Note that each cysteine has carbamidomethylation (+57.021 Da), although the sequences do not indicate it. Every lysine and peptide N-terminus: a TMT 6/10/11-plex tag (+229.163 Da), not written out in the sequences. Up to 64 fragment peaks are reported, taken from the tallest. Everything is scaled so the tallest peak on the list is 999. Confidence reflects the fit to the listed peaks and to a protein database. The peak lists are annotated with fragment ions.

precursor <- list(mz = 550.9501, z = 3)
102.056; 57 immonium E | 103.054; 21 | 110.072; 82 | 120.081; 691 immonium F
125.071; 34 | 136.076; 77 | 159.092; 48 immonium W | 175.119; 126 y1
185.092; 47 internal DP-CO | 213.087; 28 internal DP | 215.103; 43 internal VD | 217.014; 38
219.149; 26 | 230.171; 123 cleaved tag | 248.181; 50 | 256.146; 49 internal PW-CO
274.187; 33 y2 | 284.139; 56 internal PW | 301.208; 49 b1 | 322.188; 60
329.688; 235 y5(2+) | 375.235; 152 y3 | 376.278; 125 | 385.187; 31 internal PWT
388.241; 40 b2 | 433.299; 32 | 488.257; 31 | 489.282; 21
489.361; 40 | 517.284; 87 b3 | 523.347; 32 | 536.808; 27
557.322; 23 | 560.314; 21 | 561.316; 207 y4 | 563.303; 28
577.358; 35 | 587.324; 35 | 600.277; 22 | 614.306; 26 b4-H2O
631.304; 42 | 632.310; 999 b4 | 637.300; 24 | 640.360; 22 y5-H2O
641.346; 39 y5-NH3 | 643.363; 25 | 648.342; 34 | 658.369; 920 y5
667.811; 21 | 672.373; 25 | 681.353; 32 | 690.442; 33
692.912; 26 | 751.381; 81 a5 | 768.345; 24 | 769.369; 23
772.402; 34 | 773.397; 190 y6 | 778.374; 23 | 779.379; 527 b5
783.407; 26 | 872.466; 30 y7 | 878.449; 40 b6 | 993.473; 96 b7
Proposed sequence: ASEDFVDPWTVR (99%)
Formula: C72[13C]4H112N17[15N]O23; Calculated mass: 1649.8252 Da; Matched intensity: 80%; Backbone bonds with an ion: 11 of 11; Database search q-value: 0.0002; Observed mass: 1649.828 Da

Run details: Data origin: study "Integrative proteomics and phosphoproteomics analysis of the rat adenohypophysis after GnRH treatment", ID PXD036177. The sample material stems from Rattus norvegicus. Experimental condition: material: adenohypophysis; multiplexed conditions: negative control and GnRH (gonadorelin) treated. The protein sample was treated with trypsin for digestion. Instrument used: Q Exactive HF. Fragmentation used: HCD.